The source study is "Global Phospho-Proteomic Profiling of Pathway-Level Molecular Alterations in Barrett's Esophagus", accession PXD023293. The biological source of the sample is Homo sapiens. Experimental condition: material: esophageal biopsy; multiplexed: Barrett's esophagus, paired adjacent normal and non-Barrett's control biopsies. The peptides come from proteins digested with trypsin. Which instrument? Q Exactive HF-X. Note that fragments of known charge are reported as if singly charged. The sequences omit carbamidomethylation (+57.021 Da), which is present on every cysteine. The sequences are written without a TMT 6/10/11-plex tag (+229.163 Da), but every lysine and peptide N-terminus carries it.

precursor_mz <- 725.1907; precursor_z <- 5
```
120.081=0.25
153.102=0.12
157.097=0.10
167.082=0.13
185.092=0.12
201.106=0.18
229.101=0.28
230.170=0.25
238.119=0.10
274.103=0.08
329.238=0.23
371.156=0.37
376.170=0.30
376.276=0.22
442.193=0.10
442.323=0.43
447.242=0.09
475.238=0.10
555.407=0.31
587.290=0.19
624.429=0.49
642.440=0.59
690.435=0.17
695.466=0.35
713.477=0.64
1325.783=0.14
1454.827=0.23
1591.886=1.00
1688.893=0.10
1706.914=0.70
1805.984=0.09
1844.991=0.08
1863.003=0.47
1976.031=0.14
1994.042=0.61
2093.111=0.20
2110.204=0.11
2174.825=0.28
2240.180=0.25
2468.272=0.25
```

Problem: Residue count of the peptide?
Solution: 27 residues.

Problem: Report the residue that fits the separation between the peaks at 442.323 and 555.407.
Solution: Spacing 113.084 -> leucine or isoleucine (L/I), residue mass 113.084.

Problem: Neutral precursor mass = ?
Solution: 3620.917 Da, calculated as (m/z − 1.00728) × 5.

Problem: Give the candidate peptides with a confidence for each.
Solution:
1) VIISAPSADAPMFVMGVN(deam)HEKYDNSLK 95%

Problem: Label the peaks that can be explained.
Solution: 120.081 -> immonium F, 157.097 -> int(GV), 167.082 -> int(PS-H2O), 185.092 -> int(PS), 201.106 -> int(PM-CO), 229.101 -> int(PM), 230.170 -> tag ion, 274.103 -> int(SAD), 329.238 -> b1, 371.156 -> int(PSAD), 376.170 -> int(PMF), 376.276 -> y1, 442.193 -> int(PSADA), 442.323 -> b2, 475.238 -> int(PMFV), 555.407 -> b3, 624.429 -> b4-H2O, 642.440 -> b4, 690.435 -> y4, 695.466 -> b5-H2O, 713.477 -> b5, 1325.783 -> y7, 1454.827 -> y8, 1591.886 -> y9, 1688.893 -> y10-H2O, 1706.914 -> y10, 1805.984 -> y11, 1844.991 -> y12-H2O, 1863.003 -> y12, 1976.031 -> y13-H2O, 1994.042 -> y13, 2093.111 -> y14, 2240.180 -> y15, 2468.272 -> y17